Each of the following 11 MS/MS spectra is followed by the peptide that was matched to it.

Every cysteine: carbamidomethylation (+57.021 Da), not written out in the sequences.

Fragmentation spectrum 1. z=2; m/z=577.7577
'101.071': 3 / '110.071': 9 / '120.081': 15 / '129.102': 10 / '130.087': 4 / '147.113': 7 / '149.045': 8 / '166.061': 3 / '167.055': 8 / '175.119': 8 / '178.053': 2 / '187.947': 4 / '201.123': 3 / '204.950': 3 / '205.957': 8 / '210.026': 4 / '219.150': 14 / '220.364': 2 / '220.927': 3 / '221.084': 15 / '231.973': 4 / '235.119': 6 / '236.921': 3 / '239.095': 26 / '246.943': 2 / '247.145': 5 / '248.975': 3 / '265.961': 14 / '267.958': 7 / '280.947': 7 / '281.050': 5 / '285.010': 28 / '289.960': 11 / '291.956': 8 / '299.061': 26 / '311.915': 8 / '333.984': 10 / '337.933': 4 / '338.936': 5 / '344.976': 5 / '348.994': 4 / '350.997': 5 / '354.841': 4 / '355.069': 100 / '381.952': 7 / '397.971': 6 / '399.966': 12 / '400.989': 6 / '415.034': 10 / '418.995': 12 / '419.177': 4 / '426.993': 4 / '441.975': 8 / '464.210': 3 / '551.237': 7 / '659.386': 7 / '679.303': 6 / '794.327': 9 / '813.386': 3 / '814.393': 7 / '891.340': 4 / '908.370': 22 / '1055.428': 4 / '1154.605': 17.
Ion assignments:
| m/z | ion |
|---|---|
| 175.119 | y1+ +R |
| 464.210 | y4+ +SSD |
| 551.237 | y5+ +S |
| 679.303 | y6+ +Q |
| 794.327 | y7+ +D |
| 908.370 | y8+ +N |
| 1055.428 | y9+ +F |
| 247.145 | b2+ +VF |
| 891.340 | y8-NH3+ |
| 219.150 | a2+ |
| 101.071 | imm. Q |
| 120.081 | imm. F |
Proposed peptides:
1) VFNDQSSSDR | confident
Precursor mass error: +0.8 ppm; Bonds covered: 7 of 9; Organism: Mus musculus; Stretches of unproven order: S7-D9

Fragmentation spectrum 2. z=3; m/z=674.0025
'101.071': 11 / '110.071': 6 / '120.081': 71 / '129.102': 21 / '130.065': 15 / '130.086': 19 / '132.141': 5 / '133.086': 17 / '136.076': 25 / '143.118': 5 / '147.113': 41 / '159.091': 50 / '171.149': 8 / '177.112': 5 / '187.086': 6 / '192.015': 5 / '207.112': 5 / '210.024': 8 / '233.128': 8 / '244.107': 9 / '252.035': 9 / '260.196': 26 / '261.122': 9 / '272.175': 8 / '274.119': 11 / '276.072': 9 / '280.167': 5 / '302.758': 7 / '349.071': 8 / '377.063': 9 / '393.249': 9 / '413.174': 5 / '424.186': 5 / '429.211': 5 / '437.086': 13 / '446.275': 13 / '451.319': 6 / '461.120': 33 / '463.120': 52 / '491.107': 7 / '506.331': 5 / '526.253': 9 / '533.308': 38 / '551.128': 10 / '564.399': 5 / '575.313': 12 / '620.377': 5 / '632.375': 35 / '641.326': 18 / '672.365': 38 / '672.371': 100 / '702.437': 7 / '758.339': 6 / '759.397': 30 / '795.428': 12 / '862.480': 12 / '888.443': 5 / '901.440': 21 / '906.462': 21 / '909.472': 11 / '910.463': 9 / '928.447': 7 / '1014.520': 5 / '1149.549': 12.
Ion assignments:
| m/z | ion |
|---|---|
| 147.113 | y1+ +K |
| 260.196 | y2+ +I |
| 759.397 | y8+ |
| 906.462 | y9+ +F |
| 1149.549 | y11+ +GW |
| 758.339 | b7+ |
| 928.447 | b9+ +IG |
| 129.102 | y1-H2O+ |
| 130.086 | y1-NH3+ |
| 888.443 | y9-H2O+ |
| 429.211 | LEW internal |
| 101.071 | imm. Q |
| 120.081 | imm. F |
| 159.091 | imm. W |
Proposed peptides:
1) SGQGLEWIGWFNPGSGSIK | fairly confident
Precursor mass error: +0.3 ppm; Bonds covered: 7 of 18; Organism: Mus musculus; Stretches of unproven order: S1-W7, N12-S17

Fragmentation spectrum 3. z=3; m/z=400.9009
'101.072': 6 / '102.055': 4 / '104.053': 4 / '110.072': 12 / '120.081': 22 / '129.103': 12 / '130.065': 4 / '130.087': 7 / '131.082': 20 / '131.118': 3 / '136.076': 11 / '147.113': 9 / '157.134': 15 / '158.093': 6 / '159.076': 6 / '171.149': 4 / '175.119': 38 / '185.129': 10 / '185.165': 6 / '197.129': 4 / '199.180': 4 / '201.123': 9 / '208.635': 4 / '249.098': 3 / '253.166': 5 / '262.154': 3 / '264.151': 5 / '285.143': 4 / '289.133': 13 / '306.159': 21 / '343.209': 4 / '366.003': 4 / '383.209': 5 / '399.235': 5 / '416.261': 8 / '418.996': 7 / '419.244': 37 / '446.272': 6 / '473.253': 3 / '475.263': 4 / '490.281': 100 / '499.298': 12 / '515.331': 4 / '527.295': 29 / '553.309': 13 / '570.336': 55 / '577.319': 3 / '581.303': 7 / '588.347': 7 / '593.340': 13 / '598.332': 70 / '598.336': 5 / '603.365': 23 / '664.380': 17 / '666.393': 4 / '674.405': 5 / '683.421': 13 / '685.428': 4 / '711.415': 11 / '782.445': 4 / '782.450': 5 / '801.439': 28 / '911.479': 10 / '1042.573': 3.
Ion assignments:
| m/z | ion |
|---|---|
| 175.119 | y1+ +R |
| 306.159 | y2+ +M |
| 419.244 | y3+ +L |
| 490.281 | y4+ +A |
| 603.365 | y5+ +L |
| 674.405 | y6+ +A |
| 399.235 | b3+ +LRE |
| 527.295 | b4+ +Q |
| 264.151 | b4++ |
| 598.332 | b5+ +A |
| 711.415 | b6+ +L |
| 782.450 | b7+ +A |
| 158.093 | y1-NH3+ |
| 289.133 | y2-NH3+ |
| 473.253 | y4-NH3+ |
| 253.166 | b2-NH3+ |
| 581.303 | b5-NH3+ |
| 499.298 | a4+ |
| 570.336 | a5+ |
| 683.421 | a6+ |
| 157.134 | AL-CO internal |
| 185.129 | AL internal |
| 101.072 | imm. Q |
| 102.055 | imm. E |
| 104.053 | imm. M |
Proposed peptides:
1) LREQALALMR | confident
Precursor mass error: +0.0 ppm; Bonds covered: 7 of 9; Organism: Mus musculus; Stretches of unproven order: L1-E3

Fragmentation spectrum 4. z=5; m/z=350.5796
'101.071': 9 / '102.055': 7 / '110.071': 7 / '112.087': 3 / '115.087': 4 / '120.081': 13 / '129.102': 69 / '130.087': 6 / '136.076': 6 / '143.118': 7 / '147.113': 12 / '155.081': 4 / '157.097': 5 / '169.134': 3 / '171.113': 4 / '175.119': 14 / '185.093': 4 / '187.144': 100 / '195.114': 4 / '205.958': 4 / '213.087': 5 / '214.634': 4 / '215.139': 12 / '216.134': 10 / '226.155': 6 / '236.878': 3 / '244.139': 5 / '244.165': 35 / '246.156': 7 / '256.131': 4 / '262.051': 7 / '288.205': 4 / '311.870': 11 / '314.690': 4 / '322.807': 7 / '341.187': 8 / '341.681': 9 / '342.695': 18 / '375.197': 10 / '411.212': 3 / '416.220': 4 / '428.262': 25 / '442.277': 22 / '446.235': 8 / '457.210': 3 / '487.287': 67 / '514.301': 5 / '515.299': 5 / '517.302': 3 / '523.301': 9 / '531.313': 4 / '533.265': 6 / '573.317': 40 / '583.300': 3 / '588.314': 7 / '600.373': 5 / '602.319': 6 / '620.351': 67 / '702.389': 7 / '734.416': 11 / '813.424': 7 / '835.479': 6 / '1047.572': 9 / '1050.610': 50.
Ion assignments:
| m/z | ion |
|---|---|
| 175.119 | y1+ +R |
| 288.205 | y2+ +I |
| 702.389 | y5+ +EER |
| 416.220 | y6++ +E |
| 342.695 | y5-H2O++ |
| 813.424 | y6-H2O+ |
| 102.055 | imm. E |
| 110.071 | imm. H |
| 112.087 | imm. R-NH3 |
Proposed peptides:
1) KHHLDGETEEERIR | fairly confident
Precursor mass error: +0.8 ppm; Bonds covered: 4 of 13; Organism: Mus musculus; Stretches of unproven order: K1-T8, E10-R12

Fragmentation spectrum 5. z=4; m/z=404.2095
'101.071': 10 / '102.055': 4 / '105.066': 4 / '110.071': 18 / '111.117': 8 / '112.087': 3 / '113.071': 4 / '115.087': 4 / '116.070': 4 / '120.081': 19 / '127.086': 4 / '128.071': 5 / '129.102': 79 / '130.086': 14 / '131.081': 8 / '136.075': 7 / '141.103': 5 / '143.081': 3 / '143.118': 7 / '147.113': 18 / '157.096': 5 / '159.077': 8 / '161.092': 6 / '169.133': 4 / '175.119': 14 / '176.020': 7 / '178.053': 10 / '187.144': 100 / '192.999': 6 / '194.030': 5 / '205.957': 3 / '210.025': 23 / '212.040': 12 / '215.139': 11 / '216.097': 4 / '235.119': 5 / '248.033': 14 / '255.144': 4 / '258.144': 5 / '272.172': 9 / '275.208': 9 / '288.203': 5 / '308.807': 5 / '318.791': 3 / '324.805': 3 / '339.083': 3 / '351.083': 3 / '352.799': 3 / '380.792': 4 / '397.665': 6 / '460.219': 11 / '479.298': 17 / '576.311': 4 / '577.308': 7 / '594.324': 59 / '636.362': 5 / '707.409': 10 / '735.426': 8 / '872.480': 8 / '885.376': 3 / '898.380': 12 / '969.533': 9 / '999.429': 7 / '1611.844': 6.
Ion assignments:
| m/z | ion |
|---|---|
| 175.119 | y1+ +R |
| 272.172 | y2+ +P |
| 636.362 | y5+ +QHV |
| 735.426 | y6+ +V |
| 872.480 | y7+ +H |
| 969.533 | y8+ +P |
| 577.308 | y10++ +PS |
| 159.077 | b2+ +AS |
| 255.144 | y2-NH3+ |
| 131.081 | a2+ |
| 101.071 | imm. Q |
| 110.071 | imm. H |
| 112.087 | imm. R-NH3 |
Proposed peptides:
1) ASSQSPSPHVQHVPR | fairly confident
Precursor mass error: +1.2 ppm; Bonds covered: 8 of 14; Organism: Mus musculus; Stretches of unproven order: A1-S2, S3-S5, P6-S7, Q11-V13

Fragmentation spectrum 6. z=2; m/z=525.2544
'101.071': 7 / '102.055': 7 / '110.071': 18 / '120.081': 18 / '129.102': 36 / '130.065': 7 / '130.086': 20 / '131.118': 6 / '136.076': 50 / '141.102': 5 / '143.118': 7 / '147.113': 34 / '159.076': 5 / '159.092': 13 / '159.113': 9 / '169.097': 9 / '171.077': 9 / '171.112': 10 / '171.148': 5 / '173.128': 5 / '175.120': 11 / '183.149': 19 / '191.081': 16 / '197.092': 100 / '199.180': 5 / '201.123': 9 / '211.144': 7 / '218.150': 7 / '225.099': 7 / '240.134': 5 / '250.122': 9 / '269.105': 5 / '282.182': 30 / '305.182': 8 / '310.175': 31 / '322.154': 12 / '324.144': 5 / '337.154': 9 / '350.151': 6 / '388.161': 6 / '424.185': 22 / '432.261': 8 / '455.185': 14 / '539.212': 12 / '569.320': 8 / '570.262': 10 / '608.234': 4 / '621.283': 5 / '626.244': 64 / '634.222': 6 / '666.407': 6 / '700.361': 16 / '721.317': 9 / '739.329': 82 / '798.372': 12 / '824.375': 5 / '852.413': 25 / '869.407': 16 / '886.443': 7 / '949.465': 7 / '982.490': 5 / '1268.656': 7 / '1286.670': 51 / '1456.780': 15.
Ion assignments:
| m/z | ion |
|---|---|
| 147.113 | y1+ +K |
| 432.261 | y3+ +WV |
| 569.320 | y4+ +H |
| 700.361 | y5+ +M |
| 886.443 | y6+ +W |
| 350.151 | b2+ +YW |
| 129.102 | y1-H2O+ |
| 130.086 | y1-NH3+ |
| 869.407 | y6-NH3+ |
| 322.154 | a2+ |
| 455.185 | WMH internal |
| 110.071 | imm. H |
| 136.076 | imm. Y |
| 159.092 | imm. W |
Proposed peptides:
1) YWMHWVK | confident
Precursor mass error: -1.0 ppm; Bonds covered: 5 of 6; Stretches of unproven order: W5-V6

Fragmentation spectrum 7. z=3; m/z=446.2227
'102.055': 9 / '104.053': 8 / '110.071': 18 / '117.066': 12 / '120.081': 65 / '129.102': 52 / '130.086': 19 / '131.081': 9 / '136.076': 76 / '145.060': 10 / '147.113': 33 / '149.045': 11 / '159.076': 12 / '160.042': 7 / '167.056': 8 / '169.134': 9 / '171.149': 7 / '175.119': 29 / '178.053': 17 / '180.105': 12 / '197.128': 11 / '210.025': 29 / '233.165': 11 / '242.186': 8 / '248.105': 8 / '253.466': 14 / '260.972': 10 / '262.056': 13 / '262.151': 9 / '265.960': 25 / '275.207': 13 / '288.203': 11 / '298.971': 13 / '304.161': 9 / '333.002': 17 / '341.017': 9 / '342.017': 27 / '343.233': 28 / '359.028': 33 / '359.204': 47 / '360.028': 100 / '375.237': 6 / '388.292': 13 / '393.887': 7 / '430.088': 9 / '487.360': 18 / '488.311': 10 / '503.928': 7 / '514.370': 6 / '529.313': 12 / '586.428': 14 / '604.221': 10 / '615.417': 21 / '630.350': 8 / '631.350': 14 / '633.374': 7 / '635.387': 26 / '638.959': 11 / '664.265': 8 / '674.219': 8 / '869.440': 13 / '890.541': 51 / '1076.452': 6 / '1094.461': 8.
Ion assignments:
| m/z | ion |
|---|---|
| 147.113 | y1+ +K |
| 343.233 | y3+ +PV |
| 869.440 | y7+ |
| 145.060 | b2+ +SG |
| 129.102 | y1-H2O+ |
| 130.086 | y1-NH3+ |
| 117.066 | a2+ |
| 110.071 | imm. H |
| 120.081 | imm. F |
| 136.076 | imm. Y |
Proposed peptides:
1) SGSVHFYTDPVK | fairly confident
Precursor mass error: +0.3 ppm; Bonds covered: 4 of 11; Stretches of unproven order: S1-G2, S3-H5, F6-D9, P10-V11

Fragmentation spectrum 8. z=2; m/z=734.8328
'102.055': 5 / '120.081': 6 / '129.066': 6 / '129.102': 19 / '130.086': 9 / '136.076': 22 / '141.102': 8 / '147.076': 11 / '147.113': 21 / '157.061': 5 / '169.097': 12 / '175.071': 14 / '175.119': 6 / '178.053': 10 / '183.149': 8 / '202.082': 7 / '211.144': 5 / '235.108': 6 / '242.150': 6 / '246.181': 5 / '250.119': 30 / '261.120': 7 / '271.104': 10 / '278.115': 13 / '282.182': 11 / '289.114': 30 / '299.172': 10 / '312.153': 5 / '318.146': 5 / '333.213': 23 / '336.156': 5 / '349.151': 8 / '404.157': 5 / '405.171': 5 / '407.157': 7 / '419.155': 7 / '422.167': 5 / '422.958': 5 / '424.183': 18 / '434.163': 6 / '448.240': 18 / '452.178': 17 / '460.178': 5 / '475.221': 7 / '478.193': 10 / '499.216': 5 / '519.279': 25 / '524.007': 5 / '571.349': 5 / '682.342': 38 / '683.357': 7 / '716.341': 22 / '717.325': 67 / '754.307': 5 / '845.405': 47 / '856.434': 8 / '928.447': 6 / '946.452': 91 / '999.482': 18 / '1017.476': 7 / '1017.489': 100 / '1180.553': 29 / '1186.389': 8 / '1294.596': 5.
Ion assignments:
| m/z | ion |
|---|---|
| 147.113 | y1+ +K |
| 246.181 | y2+ +V |
| 333.213 | y3+ +S |
| 448.240 | y4+ +D |
| 519.279 | y5+ +A |
| 682.342 | y6+ +Y |
| 845.405 | y7+ +Y |
| 946.452 | y8+ +T |
| 1017.489 | y9+ +A |
| 1180.553 | y10+ +Y |
| 1294.596 | y11+ +N |
| 175.071 | b2+ +SS |
| 289.114 | b3+ +N |
| 452.178 | b4+ +Y |
| 129.102 | y1-H2O+ |
| 130.086 | y1-NH3+ |
| 928.447 | y8-H2O+ |
| 999.482 | y9-H2O+ |
| 157.061 | b2-H2O+ |
| 271.104 | b3-H2O+ |
| 434.163 | b4-H2O+ |
| 147.076 | a2+ |
| 261.120 | a3+ |
| 424.183 | a4+ |
| 202.082 | SN internal |
| 235.108 | YA internal |
| 250.119 | NY-CO internal |
| 278.115 | NY internal |
| 318.146 | YAT-H2O internal |
| 336.156 | YAT internal |
| 349.151 | NYA internal |
| 499.216 | YATY internal |
| 136.076 | imm. Y |
Proposed peptides:
1) SSNYATYYADSVK | confident
Precursor mass error: -0.5 ppm; Bonds covered: 11 of 12; Organism: Mus musculus; Stretches of unproven order: none

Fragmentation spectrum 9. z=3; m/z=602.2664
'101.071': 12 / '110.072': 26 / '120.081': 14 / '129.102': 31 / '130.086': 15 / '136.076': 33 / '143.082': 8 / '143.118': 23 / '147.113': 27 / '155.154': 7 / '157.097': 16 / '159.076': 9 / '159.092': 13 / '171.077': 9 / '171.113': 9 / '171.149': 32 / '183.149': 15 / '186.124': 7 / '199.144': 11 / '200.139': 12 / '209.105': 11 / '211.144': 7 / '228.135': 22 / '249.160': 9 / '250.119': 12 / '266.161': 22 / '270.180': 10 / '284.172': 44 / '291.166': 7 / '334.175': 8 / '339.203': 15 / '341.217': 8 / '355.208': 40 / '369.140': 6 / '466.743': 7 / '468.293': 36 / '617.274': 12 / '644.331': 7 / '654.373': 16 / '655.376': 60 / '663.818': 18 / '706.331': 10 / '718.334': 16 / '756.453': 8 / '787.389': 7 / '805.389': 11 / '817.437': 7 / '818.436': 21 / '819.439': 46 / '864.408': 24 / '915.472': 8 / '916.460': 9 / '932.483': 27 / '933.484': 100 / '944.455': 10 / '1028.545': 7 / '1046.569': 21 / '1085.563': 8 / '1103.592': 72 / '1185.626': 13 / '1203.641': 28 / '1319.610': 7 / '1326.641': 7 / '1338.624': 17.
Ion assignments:
| m/z | ion |
|---|---|
| 147.113 | y1+ +K |
| 617.274 | y4+ +YFC |
| 718.334 | y5+ +T |
| 228.135 | b2+ +IN |
| 129.102 | y1-H2O+ |
| 130.086 | y1-NH3+ |
| 200.139 | a2+ |
| 101.071 | imm. Q |
| 120.081 | imm. F |
| 136.076 | imm. Y |
Proposed peptides:
1) INSMQPEDTATYFCK | fairly confident
Precursor mass error: -1.9 ppm; Bonds covered: 4 of 14; Organism: Mus musculus; Stretches of unproven order: I1-N2, S3-A10, Y12-C14

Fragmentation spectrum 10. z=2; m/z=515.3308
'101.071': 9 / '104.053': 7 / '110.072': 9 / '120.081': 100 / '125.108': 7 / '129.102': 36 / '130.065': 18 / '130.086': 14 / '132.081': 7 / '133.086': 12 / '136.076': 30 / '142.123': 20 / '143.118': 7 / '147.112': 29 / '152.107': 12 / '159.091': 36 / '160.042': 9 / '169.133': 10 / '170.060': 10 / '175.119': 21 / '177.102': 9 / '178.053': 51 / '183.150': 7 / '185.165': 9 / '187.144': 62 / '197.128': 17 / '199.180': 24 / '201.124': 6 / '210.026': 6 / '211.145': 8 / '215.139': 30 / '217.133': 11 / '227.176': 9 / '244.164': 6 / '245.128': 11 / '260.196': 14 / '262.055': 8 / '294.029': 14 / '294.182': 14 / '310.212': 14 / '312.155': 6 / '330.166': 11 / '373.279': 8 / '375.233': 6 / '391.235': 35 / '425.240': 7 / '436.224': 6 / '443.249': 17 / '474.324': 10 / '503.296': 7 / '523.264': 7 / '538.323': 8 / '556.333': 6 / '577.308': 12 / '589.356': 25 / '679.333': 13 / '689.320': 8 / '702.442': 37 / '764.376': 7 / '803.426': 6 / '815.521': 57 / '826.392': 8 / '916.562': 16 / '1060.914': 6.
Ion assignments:
| m/z | ion |
|---|---|
| 147.112 | y1+ +K |
| 260.196 | y2+ +I |
| 373.279 | y3+ +I |
| 474.324 | y4+ +T |
| 589.356 | y5+ +D |
| 702.442 | y6+ +L |
| 815.521 | y7+ +L |
| 916.562 | y8+ +T |
| 215.139 | b2+ +LT |
| 556.333 | b5+ +LLD |
| 129.102 | y1-H2O+ |
| 130.086 | y1-NH3+ |
| 197.128 | b2-H2O+ |
| 310.212 | b3-H2O+ |
| 538.323 | b5-H2O+ |
| 187.144 | a2+ |
| 312.155 | LDT-H2O internal |
| 330.166 | LDT internal |
| 443.249 | TLLD internal |
Proposed peptides:
1) LTLLDTIIK | confident
Precursor mass error: -1.1 ppm; Bonds covered: 8 of 8; Organism: Mus musculus; Stretches of unproven order: none

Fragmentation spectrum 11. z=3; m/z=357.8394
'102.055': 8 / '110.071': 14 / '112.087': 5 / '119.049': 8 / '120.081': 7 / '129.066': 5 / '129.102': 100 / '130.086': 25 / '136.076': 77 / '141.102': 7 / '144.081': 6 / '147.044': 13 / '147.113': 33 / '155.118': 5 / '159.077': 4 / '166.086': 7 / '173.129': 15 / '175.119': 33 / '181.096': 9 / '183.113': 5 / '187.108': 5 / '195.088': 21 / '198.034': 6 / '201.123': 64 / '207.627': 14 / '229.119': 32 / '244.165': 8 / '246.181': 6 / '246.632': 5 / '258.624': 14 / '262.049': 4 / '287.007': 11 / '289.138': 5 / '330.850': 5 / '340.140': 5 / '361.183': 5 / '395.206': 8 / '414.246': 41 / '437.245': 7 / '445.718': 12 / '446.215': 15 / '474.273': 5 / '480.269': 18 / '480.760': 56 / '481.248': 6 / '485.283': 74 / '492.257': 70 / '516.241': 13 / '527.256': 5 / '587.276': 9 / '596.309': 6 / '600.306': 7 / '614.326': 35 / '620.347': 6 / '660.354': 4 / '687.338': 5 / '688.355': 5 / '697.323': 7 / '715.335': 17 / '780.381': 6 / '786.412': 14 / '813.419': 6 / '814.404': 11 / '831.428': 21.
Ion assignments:
| m/z | ion |
|---|---|
| 175.119 | y1+ +R |
| 395.206 | y3+ +GY |
| 492.257 | y4+ +P |
| 246.632 | y4++ |
| 620.347 | y5+ +K |
| 780.381 | y6+ +C |
| 446.215 | y7-NH3++ |
| 112.087 | imm. R-NH3 |
| 136.076 | imm. Y |
Proposed peptides:
1) YQCKPGYR | confident
Precursor mass error: -0.4 ppm; Bonds covered: 5 of 7; Organism: Mus musculus; Stretches of unproven order: Y1-Q2, G6-Y7

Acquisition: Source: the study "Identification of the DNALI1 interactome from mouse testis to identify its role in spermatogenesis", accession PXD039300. Source organism: Mus musculus. Testis lysate immunoprecipitated with anti-DNALI1 antibody and protein A/G beads; eluates acetone-precipitated, trypsin-digested; nanoLC on C18 PepMap 25 cm column, 53 min gradient, Orbitrap Fusion, HCD data-dependent acquisition. Digestion of the proteins employed trypsin. Charge deconvolution was applied to those fragments whose charge was readable.